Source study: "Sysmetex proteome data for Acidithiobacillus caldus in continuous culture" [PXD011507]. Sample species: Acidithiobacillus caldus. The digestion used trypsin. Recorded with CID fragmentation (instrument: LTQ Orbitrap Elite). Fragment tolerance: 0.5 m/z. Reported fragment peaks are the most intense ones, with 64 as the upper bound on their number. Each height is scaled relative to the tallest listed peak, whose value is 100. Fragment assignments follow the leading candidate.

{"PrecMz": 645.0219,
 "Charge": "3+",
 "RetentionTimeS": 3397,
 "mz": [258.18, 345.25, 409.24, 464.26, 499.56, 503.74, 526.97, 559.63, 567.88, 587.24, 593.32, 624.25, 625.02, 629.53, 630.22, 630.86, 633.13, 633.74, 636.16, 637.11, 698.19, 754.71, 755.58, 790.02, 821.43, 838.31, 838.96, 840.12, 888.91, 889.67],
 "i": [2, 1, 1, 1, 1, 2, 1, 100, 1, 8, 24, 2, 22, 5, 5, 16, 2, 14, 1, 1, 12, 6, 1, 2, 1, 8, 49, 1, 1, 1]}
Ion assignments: y_16^3+ (559.63), y_16^2+ (838.96), y_17^3+ (593.32), y_13^2+ (698.19), b_17^3+ or y_17-18^3+ (587.24), y_14^2+ (754.71), y_12^2+ (629.53), y_5 (630.22)
First choice: [+43.0058]-LTPALHPMVAATGDALRR (0.40)
Precursor neutral mass: 1932.044 Da